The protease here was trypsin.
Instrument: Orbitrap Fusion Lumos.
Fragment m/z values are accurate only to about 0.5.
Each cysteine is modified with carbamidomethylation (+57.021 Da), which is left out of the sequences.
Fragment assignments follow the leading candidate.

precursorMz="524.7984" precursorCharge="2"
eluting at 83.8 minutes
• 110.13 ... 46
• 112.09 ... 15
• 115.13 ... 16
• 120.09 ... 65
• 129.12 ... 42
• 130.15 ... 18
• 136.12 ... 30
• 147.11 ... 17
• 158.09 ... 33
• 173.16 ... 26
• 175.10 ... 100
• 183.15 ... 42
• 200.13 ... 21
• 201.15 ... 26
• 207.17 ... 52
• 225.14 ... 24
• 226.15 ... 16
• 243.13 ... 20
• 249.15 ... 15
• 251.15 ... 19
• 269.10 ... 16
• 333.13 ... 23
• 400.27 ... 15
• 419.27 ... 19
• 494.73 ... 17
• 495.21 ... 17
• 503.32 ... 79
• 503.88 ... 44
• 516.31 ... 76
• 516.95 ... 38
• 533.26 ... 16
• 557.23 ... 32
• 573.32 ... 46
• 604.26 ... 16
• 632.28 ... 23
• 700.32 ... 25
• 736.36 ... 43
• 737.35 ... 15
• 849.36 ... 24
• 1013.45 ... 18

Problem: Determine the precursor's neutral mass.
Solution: 1047.582 Da, obtained as 2 × (m/z − 1.00728).

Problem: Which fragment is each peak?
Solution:
175.10,y1 +R
516.31,y4 +VLE
573.32,y5 +G
736.36,y6 +Y
849.36,y7 +I
200.13,b1 +(+43.01)-R
533.26,b4 +IYG
632.28,b5 +V
158.09,y1-NH3
400.27,y3-NH3
136.12,immonium Y
737.35,y6 M+1

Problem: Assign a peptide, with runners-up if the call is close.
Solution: (+43.01)-RIYGVLER
ID confidence: 90%

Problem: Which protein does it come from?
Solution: Small ribosomal subunit protein uS4 (rpsD, P0A7W0), residues 63 to 70.

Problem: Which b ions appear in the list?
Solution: b1, b4 and b5.

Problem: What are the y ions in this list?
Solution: y1, y4, y5, y6 and y7.